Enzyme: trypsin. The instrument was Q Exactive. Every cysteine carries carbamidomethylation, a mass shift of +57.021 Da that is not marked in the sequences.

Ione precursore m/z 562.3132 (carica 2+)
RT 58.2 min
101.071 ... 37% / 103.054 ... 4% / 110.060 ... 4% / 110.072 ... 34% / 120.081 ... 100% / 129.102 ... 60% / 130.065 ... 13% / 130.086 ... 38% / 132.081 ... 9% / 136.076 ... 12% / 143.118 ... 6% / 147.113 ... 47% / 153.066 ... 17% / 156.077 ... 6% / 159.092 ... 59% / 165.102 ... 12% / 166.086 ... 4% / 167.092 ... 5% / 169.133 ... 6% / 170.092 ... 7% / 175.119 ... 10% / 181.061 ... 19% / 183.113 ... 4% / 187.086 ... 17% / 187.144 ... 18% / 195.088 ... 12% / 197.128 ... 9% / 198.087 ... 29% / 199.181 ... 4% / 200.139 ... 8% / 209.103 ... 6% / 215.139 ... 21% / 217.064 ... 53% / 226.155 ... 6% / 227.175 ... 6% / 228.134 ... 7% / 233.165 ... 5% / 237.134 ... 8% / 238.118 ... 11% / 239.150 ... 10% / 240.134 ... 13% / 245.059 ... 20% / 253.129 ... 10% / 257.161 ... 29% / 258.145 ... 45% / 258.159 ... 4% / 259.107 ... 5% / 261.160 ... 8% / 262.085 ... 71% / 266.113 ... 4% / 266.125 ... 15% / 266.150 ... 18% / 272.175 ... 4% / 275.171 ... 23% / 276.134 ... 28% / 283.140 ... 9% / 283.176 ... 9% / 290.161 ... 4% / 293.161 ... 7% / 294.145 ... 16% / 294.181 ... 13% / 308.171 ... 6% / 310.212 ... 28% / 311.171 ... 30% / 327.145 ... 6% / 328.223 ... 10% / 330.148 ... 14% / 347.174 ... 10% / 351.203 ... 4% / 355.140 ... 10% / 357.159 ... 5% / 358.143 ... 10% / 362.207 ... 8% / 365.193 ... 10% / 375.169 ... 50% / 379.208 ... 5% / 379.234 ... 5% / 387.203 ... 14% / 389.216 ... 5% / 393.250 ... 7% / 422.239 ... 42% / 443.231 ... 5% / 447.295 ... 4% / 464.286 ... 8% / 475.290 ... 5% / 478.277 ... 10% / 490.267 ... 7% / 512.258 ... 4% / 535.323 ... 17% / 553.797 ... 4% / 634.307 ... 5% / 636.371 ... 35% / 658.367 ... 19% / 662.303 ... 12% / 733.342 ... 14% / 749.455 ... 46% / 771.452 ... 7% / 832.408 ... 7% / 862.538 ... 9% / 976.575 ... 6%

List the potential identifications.
M[+15.9949]NILTLFQK
Confidence in the match: firm, 99%

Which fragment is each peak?
147.11 (y1), 275.17 (y2), 422.24 (y3), 535.32 (y4), 636.37 (y5), 749.46 (y6), 862.54 (y7), 976.58 (y8), 262.09 (b2), 375.17 (b3), 129.10 (y1-H2O), 130.09 (y1-NH3), 257.16 (y2-H2O), 258.15 (y2-NH3), 198.09 (b2-CH4SO), 245.06 (b2-NH3), 311.17 (b3-CH4SO), 357.16 (b3-H2O), 358.14 (b3-NH3), 347.17 (a3), 553.80 (p-NH3++), 310.21 (internal ILT-H2O), 328.22 (internal ILT), 362.21 (internal TLF), 389.22 (internal LFQ), 475.29 (internal LTLF), 490.27 (internal TLFQ), 101.07 (Imm-Q), 120.08 (Imm-F)

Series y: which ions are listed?
y1, y2, y3, y4, y5, y6, y7 and y8.

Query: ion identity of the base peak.
The signal at m/z 120.081 is annotated Imm-F: the immonium ion of phenylalanine.